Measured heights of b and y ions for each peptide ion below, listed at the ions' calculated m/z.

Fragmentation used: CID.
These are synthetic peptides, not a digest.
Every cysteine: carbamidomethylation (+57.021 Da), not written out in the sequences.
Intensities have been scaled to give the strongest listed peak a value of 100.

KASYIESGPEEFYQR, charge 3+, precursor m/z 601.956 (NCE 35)
175.119   5 "y1"
200.139   1 "b2"
233.624   2 "y3++"
282.163   1 "b5++"
287.171   2 "b3"
303.178   21 "y2"
307.158   8 "y4++"
346.684   3 "b6++"
371.680   6 "y5++"
390.200   5 "b7++"
418.711   7 "b8++"
436.201   1 "y6++"
450.235   16 "b4"
466.241   91 "y3"
467.237   34 "b9++"
484.727   82 "y7++"
513.238   45 "y8++"
531.759   41 "b10++"
556.754   58 "y9++"
563.319   48 "b5"
596.280   6 "b11++"
613.309   100 "y4"
621.275   27 "y10++"
669.814   68 "b12++"
677.817   12 "y11++"
692.361   50 "b6"
742.352   60 "y5"
751.346   22 "b13++"
759.349   6 "y12++"
779.393   25 "b7"
802.865   3 "y13++"
815.375   35 "b14++"
836.415   61 "b8"
838.384   10 "y14++"
871.394   9 "y6"
933.468   2 "b9"
968.447   19 "y7"
1025.469   5 "y8"
1062.510   9 "b10"
1112.501   4 "y9"
1191.553   7 "b11"

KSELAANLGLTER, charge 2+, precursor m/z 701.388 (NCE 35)
216.134   3 "b2"
304.162   3 "y2"
345.177   5 "b3"
401.725   4 "y7++"
405.209   15 "y3"
442.745   3 "b9++"
458.261   33 "b4"
472.762   3 "y9++"
518.293   9 "y4"
529.298   18 "b5"
575.315   62 "y5"
593.825   2 "y11++"
600.335   15 "b6"
614.333   1 "b12++"
637.341   3 "y12++"
688.399   29 "y6"
714.378   3 "b7"
802.442   54 "y7"
827.462   19 "b8"
873.479   100 "y8"
884.484   5 "b9"
944.516   97 "y9"
997.568   9 "b10"
1057.600   38 "y10"
1098.615   5 "b11"
1186.643   31 "y11"
1227.658   7 "b12"
1273.675   68 "y12"

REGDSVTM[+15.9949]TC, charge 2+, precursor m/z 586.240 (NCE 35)
179.048   14 "y1"
280.096   51 "y2"
286.151   5 "b2"
427.132   28 "y3"
446.695   5 "b8++"
458.199   21 "b4"
497.219   16 "b9++"
528.179   74 "y4"
545.231   30 "b5"
627.248   7 "y5"
644.300   100 "b6"
714.280   7 "y6"
745.348   51 "b7"
886.328   5 "y8"
892.383   93 "b8"
993.431   72 "b9"

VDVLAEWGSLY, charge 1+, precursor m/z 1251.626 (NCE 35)
625.298   16 "y5"
627.335   10 "b6"
754.341   6 "y6"
813.414   27 "b7"
825.378   5 "y7"
870.436   22 "b8"
938.462   6 "y8"
957.468   25 "b9"
1037.530   2 "y9"
1070.552   100 "b10"

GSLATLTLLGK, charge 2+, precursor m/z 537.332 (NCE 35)
204.134   25 "y2"
258.145   12 "b3"
266.179   3 "y5++"
317.218   19 "y3"
329.182   29 "b4"
373.245   4 "y7++"
408.763   3 "y8++"
430.302   42 "y4"
465.305   27 "y9++"
508.821   11 "y10++"
531.350   44 "y5"
543.314   3 "b6"
644.361   1 "b7"
644.434   58 "y6"
745.482   100 "y7"
757.445   12 "b8"
816.519   49 "y8"
870.529   34 "b9"
927.551   10 "b10"
929.603   5 "y9"

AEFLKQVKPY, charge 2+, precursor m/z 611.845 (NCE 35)
201.087   5 "b2"
279.134   100 "y2"
348.155   19 "b3"
381.729   2 "y6++"
407.229   15 "y3"
438.271   2 "y7++"
461.239   12 "b4"
506.297   6 "y4"
511.805   48 "y8++"
521.308   13 "b9++"
576.327   3 "y9++"
589.334   8 "b5"
634.356   8 "y5"
717.393   15 "b6"
762.451   18 "y6"
816.461   69 "b7"
875.535   7 "y7"
944.556   60 "b8"
1022.603   5 "y8"

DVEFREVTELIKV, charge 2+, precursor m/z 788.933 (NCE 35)
246.181   9 "y2"
344.145   2 "b3"
359.265   4 "y3"
472.349   5 "y4"
488.740   1 "b8++"
543.830   1 "y9++"
553.262   10 "b9++"
601.392   7 "y5"
609.804   6 "b10++"
617.364   18 "y10++"
647.315   3 "b5"
666.346   3 "b11++"
681.885   4 "y11++"
702.440   4 "y6"
730.393   6 "b12++"
731.419   34 "y12++"
776.357   2 "b6"
801.508   1 "y7"
875.426   13 "b7"
930.551   2 "y8"
976.473   6 "b8"
1105.516   36 "b9"
1218.600   48 "b10"
1331.684   100 "b11"

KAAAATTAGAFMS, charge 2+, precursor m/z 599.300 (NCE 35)
237.090   17 "y2"
271.176   2 "b3"
342.214   9 "b4"
384.159   13 "y3"
407.725   11 "b10++"
413.251   19 "b5"
455.196   4 "y4"
481.259   40 "b11++"
514.298   13 "b6"
546.779   100 "b12++"
583.254   7 "y6"
615.346   8 "b7"
684.302   11 "y7"
686.383   18 "b8"
743.405   5 "b9"
785.350   17 "y8"
814.442   54 "b10"
856.387   6 "y9"
927.424   4 "y10"
961.510   95 "b11"
998.461   2 "y11"
1092.551   2 "b12"

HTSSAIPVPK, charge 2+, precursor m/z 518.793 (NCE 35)
239.114   42 "b2"
242.611   8 "b5++"
244.166   92 "y2"
343.234   8 "y3"
347.680   8 "b7++"
397.214   8 "b8++"
413.178   8 "b4"
440.287   46 "y4"
445.740   12 "b9++"
450.263   4 "y9++"
484.215   19 "b5"
553.371   12 "y5"
597.299   38 "b6"
624.408   12 "y6"
694.352   8 "b7"
711.440   15 "y7"
793.420   88 "b8"
798.472   100 "y8"
890.473   12 "b9"
899.520   35 "y9"

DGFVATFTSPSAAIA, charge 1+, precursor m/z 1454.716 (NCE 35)
529.298   11 "y6"
591.277   1 "b6"
616.330   4 "y7"
717.378   4 "y8"
738.346   3 "b7"
839.393   4 "b8"
864.446   7 "y9"
926.425   19 "b9"
965.494   6 "y10"
1023.478   2 "b10"
1036.531   5 "y11"
1110.510   6 "b11"
1135.599   3 "y12"
1181.547   19 "b12"
1252.584   46 "b13"
1282.668   3 "y13"
1339.689   3 "y14"
1365.668   100 "b14"

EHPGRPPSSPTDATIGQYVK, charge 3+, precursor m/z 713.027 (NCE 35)
267.109   4 "b2"
594.325   3 "y5"
596.814   3 "y11++"
629.794   1 "b12++"
707.409   2 "y6"
780.899   4 "y15++"
808.456   2 "y7"
879.493   3 "y8"
887.460   2 "y17++"
935.987   100 "y18++"
994.520   2 "y9"

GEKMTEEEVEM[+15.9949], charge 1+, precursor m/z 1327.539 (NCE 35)
446.207   1 "b4"
547.254   2 "b5"
676.297   12 "b6"
805.340   16 "b7"
882.340   3 "y7"
934.382   28 "b8"
1013.380   3 "y8"
1033.451   84 "b9"
1141.475   12 "y9"
1162.493   100 "b10"

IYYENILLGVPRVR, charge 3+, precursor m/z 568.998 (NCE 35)
277.155   9 "b2"
342.219   2 "y6++"
398.761   1 "y7++"
440.218   1 "b3"
455.303   2 "y8++"
511.845   1 "y9++"
633.388   9 "y11++"
714.920   100 "y12++"
716.403   16 "b12++"
796.515   15 "y7"

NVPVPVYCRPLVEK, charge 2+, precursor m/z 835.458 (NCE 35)
311.171   1 "b3"
410.240   1 "b4"
585.361   2 "y5"
630.842   38 "y10++"
728.903   100 "y12++"
778.437   3 "y13++"
901.492   2 "y7"
1064.556   4 "y8"
1085.556   1 "b9"
1260.677   22 "y10"
1394.761   2 "b12"
1456.798   9 "y12"